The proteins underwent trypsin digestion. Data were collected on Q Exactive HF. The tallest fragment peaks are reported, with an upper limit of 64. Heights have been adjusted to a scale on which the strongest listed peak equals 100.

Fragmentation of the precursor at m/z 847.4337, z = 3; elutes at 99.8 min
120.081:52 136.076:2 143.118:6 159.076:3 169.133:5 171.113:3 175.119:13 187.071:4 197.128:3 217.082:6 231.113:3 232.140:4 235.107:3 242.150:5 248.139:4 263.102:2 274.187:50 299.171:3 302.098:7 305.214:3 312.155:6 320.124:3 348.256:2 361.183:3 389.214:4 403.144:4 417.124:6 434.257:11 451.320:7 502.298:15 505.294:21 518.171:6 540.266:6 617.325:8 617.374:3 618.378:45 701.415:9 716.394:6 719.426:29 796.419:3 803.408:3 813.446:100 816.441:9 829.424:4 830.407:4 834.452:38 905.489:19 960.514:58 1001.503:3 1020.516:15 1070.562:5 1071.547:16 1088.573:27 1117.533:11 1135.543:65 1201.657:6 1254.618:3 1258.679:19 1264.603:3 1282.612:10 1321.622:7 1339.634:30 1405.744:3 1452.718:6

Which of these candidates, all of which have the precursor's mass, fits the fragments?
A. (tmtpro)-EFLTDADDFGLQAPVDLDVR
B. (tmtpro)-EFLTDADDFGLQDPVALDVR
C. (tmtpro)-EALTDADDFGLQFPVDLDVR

The answer is (tmtpro)-EALTDADDFGLQFPVDLDVR, option C.

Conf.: 99%
Explained peaks:
120.081 imm. F
143.118 internal GL-CO
159.076 internal DA-CO
169.133 internal PV-CO
171.113 internal GL
175.119 y1
187.071 internal DA
197.128 internal PV
217.082 internal TD
235.107 internal DF-CO
242.150 internal LQ
263.102 internal DF
274.187 y2
299.171 internal GLQ
302.098 internal DAD
305.214 intact tag
312.155 internal PVD
320.124 internal DFG
389.214 y3
403.144 internal TDAD
417.124 internal DADD
434.257 b1
502.298 y4
505.294 b2
540.266 internal PVDLD
617.325 y5
618.378 b3
701.415 b4-H2O
716.394 y6
719.426 b4
796.419 y7-NH3
813.446 y7
816.441 b5-H2O
834.452 b5
905.489 b6
960.514 y8
1020.516 b7
1070.562 y9-H2O
1071.547 y9-NH3
1088.573 y9
1117.533 b8-H2O
1135.543 b8
1201.657 y10
1254.618 a9
1258.679 y11
1264.603 b9-H2O
1282.612 b9
1321.622 b10-H2O
1339.634 b10
1405.744 y12
1452.718 b11